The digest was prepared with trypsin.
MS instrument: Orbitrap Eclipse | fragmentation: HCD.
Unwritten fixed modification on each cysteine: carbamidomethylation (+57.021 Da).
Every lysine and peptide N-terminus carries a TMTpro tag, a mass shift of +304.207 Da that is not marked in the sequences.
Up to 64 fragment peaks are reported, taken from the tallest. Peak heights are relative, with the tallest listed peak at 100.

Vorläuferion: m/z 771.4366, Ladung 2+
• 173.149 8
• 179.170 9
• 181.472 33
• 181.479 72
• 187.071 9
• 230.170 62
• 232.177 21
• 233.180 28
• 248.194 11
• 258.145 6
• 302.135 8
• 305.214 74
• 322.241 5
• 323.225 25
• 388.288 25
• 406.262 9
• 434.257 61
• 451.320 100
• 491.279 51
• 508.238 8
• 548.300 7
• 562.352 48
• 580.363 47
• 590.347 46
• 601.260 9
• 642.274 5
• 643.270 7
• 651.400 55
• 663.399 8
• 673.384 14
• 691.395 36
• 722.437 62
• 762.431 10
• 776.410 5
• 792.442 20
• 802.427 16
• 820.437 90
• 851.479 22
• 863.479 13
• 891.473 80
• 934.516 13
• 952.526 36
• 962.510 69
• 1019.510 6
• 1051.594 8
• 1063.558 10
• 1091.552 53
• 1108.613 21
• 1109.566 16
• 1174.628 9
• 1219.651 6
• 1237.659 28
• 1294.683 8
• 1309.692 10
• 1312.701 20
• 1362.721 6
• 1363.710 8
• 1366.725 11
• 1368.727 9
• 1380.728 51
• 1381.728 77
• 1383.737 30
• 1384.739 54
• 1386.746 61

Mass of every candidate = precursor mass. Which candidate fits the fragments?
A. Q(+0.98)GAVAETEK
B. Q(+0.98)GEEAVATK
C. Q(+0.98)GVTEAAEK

C: Q(+0.98)GVTEAAEK.

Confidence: firm
Peak annotations: y1 (451.320) | b5 (820.437) | b6 (891.473) | cleaved tag (305.214) | b7 (962.510) | y4 (722.437) | b1 (434.257) | y3 (651.400) | b8 (1091.552) | b2 (491.279) | a3 (562.352) | y2 (580.363) | b3 (590.347) | y6 (952.526) | b4 (691.395) | y5 (851.479) | y8 (1108.613) | a5 (792.442) | b5-H2O (802.427) | b4-H2O (673.384) | a6 (863.479) | y6-H2O (934.516) | precursor-H2O++ (762.431) | a8 (1063.558) | a1 (406.262) | y7 (1051.594) | a4 (663.399) | int. TEA (302.135) | int. GVT (258.145)